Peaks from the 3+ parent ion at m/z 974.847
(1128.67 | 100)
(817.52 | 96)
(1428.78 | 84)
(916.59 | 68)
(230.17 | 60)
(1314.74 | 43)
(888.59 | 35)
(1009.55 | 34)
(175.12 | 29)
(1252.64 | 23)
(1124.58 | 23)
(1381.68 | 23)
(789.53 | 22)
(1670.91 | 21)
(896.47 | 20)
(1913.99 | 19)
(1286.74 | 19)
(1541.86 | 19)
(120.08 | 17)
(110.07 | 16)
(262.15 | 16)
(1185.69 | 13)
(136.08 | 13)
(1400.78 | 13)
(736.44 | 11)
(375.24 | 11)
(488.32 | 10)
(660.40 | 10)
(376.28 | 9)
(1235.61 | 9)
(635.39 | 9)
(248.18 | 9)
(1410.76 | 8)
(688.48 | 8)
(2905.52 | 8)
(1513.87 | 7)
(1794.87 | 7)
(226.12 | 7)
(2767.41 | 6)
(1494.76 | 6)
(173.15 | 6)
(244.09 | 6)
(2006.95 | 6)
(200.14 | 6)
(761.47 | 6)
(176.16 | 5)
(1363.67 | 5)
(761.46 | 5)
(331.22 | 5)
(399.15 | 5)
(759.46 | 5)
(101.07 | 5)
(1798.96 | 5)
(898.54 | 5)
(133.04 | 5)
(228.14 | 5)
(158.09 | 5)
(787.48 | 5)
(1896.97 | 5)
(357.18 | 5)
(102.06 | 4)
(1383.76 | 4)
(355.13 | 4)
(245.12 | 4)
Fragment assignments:
* 175.12 = y1
* 262.15 = y2
* 375.24 = y3
* 488.32 = y4
* 635.39 = y5
* 736.44 = y6
* 896.47 = y7
* 1009.55 = y8
* 1124.58 = y9
* 1252.64 = y10
* 1381.68 = y11
* 1494.76 = y12
* 1794.87 = y15
* 2006.95 = y17
* 331.22 = b1
* 688.48 = b2
* 817.52 = b3
* 916.59 = b4
* 1128.67 = b6
* 1185.69 = b7
* 1314.74 = b8
* 1428.78 = b9
* 1541.86 = b10
* 1670.91 = b11
* 1798.96 = b12
* 1913.99 = b13
* 158.09 = y1-NH3
* 245.12 = y2-NH3
* 1235.61 = y10-NH3
* 1363.67 = y11-H2O
* 1410.76 = b9-H2O
* 1896.97 = b13-NH3
* 789.53 = a3
* 888.59 = a4
* 1286.74 = a8
* 1400.78 = a9
* 1513.87 = a10
* 200.14 = internal-NL-CO
* 228.14 = internal-NL
* 244.09 = internal-EN
* 357.18 = internal-ENL
* 399.15 = internal-PDGE
* 101.07 = immonium Q
* 102.06 = immonium E
* 120.08 = immonium F
* 133.04 = immonium C(cam)
* 230.17 = whole tag
ID: (+229.16)-TK(+229.16)EVPDGENLEQDLC(+57.02)TFLISR 99%
Modified residues: a TMT 6/10/11-plex tag on the N-terminus, a TMT 6/10/11-plex tag on K2 and carbamidomethylation on C15
Theoretical neutral mass: 2921.5210 Da
Share of listed intensity explained: 89%
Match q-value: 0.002
Source protein: Phosphatidylinositol 3-kinase catalytic subunit type 3 (PIK3C3, Q8NEB9)
Protein positions: 462-482
Organism: Homo sapiens
Neutral mass: 2921.519 Da
Order not shown by the fragments: P5-D6

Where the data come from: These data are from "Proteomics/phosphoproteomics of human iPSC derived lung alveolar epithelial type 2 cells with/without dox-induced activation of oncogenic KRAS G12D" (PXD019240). The analysed material came from Homo sapiens. Recorded for this sample: strain: iPSC line with NKX2-1 GFP and SFTPC tdTomato reporters; material: iPSC-derived alveolar epithelial type 2 cells; genotype: doxycycline-inducible KRAS G12D in AAVS1; extract: whole proteome; tmt mix: doxycycline vs vehicle. Proteins were cut into peptides with trypsin. Source instrument: Q Exactive HF-X. The software merged each recognised isotope cluster into one peak at charge 1.